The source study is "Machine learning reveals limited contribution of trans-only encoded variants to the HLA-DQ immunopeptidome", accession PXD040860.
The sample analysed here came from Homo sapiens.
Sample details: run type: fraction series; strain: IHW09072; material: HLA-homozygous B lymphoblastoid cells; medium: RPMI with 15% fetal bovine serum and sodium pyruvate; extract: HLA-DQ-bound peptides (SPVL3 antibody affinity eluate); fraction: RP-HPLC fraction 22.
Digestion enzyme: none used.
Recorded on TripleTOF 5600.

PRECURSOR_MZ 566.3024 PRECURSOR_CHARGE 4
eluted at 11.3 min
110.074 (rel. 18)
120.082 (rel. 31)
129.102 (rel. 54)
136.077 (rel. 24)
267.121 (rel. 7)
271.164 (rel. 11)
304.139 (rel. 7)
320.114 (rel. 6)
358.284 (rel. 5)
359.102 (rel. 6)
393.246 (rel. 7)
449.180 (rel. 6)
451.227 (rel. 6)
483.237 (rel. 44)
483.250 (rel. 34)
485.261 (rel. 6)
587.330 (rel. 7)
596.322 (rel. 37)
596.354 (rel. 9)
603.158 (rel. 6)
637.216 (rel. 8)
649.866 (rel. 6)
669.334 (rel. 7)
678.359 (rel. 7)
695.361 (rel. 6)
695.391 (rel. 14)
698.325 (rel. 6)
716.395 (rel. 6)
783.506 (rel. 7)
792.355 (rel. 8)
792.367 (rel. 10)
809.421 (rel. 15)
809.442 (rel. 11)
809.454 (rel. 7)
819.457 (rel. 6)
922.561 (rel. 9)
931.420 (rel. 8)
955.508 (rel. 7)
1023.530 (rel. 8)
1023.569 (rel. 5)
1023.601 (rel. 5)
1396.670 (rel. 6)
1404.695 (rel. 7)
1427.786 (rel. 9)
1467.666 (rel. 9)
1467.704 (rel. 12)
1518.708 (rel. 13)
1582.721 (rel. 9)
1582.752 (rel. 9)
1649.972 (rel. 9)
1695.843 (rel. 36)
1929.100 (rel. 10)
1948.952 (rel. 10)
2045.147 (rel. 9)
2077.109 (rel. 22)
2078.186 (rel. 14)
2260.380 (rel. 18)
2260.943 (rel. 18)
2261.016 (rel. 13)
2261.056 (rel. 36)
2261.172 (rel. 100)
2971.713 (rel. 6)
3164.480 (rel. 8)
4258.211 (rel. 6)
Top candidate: SPHRM[+15.9949]PLEFKTLNVLHNRG, 0.90
Modifications: oxidation on M5 | Calculated mass: 2261.1851 Da | Precursor error: -2.1 ppm | Bonds covered: 8 of 18 | Protein: CMP-N-acetylneuraminate-poly-alpha-2,8-sialyltransferase (ST8SIA4, Q92187) | Residues: 329-347 | Taxon: Homo sapiens | Observed mass: 2261.180 Da | Order not fixed by the main ion series: S1-M5, P6-L7, F9-K10, T11-L12, H16-G19
Peak labels: 483.237 y4, 596.322 y5, 120.082 imm. F, 110.074 imm. H, 695.391 y6, 809.442 y7, 1427.786 y12, 304.139 b3-H2O, 678.359 y6-NH3, 485.261 b12³⁺, 649.866 y11²⁺, 716.395 internal PLEFKT, 819.457 y14²⁺, 1023.569 y9